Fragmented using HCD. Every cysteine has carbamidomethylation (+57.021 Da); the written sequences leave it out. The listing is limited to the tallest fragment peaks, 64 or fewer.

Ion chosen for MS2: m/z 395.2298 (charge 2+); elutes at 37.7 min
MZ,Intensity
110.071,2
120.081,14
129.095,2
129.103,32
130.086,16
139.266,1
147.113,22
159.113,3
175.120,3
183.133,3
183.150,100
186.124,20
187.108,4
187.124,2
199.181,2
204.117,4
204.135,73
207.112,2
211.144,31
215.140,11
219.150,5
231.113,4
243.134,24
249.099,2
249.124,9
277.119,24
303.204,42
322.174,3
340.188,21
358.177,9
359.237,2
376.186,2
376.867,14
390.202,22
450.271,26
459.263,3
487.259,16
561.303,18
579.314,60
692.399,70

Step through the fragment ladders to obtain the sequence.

The precursor is at m/z 395.2298, its charge is 2+, and its neutral mass is 788.445 Da.

Here is the y series, read from the C-terminus and starting from water plus a proton (19.018):
y1 147.113: +128.095 = K
y2 204.135: +57.022 = G
y3 303.204: +99.069 = V
y4 450.271: +147.067 = F
y5 579.314: +129.043 = E
y6 692.399: +113.085 = L/I
Interval from the last y ion to the full peptide (MH+): 97.05 = P

b ladder as read from the N-terminus, with a proton (1.007) as the base:
b2 211.144: +210.137 = a gap that fits L/I + P (order open)
b3 340.188: +129.044 = E
b4 487.259: +147.071 = F
Taking water and the last b ion from MH+ leaves 284.18 = a gap that fits K + R (order open)

It matches PLEFVGK, which is 788.443 Da by calculation. The masses do not tell L from I, so that choice is not read from the ladders.

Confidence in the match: 99%
Assignments:
ion	m/z
F immonium	120.081
y1-H2O	129.103
y1-NH3	130.086
y1	147.113
a2	183.150
y2-H2O	186.124
y2-NH3	187.108
y2	204.135
b2	211.144
internal LE-CO	215.140
internal LE	243.134
internal EF-CO	249.124
internal EF	277.119
y3	303.204
b3-H2O	322.174
b3	340.188
internal EFV-H2O	358.177
internal EFV	376.186
internal LEF	390.202
y4	450.271
a4	459.263
b4	487.259
y5-H2O	561.303
y5	579.314
y6	692.399